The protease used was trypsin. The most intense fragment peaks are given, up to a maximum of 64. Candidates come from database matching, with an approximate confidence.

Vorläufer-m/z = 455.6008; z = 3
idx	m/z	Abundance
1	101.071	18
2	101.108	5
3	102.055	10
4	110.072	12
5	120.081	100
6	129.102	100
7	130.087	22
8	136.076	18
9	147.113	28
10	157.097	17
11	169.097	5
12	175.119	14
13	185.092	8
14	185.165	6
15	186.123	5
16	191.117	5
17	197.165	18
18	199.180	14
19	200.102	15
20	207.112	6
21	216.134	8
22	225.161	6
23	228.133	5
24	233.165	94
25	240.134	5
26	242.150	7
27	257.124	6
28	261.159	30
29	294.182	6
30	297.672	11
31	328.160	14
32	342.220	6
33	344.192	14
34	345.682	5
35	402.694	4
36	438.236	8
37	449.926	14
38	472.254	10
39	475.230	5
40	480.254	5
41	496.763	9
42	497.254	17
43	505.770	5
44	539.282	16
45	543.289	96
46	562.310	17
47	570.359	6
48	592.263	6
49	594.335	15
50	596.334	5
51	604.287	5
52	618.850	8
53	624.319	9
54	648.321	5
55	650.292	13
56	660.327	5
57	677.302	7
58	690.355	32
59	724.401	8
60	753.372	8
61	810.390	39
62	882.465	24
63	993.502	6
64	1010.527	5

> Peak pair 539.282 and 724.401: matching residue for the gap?
A residue mass of 185.116, that of lysine (K) with carbamidomethylation, matches the observed gap of 185.119.

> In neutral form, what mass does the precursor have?
1363.781 Da [(m/z − 1.00728) × 3].

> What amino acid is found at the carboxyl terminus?
The residue is lysine (K).

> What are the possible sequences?
  KIIQSAK(+57.02)TGSFK 0.90

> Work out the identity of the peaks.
{"101.071": "imm Q", "101.108": "a(1)", "120.081": "imm F", "129.102": "y(1)-H2O", "130.087": "y(1)-NH3", "147.113": "y(1)", "225.161": "b(2)-NH3", "233.165": "b(4)-H2O²⁺", "294.182": "y(2)", "344.192": "internal SAK(+57.02)", "438.236": "y(4)", "449.926": "precursor-NH3³⁺", "472.254": "internal QSAK(+57.02)", "496.763": "y(9)-H2O²⁺", "497.254": "y(9)-NH3²⁺", "505.770": "y(9)²⁺", "539.282": "y(5)", "562.310": "y(10)²⁺", "570.359": "b(5)", "618.850": "y(11)²⁺", "724.401": "y(6)", "882.465": "y(8)", "993.502": "y(9)-NH3", "1010.527": "y(9)"}

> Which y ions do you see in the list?
y1, y2, y4, y5, y6, y8, y9, y10 and y11.

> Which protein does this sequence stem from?
ATP synthase F(0) complex subunit g, mitochondrial (Atp5mg, Q9CPQ8), residues 55 to 66 (not unique: other genes encoding it, 1).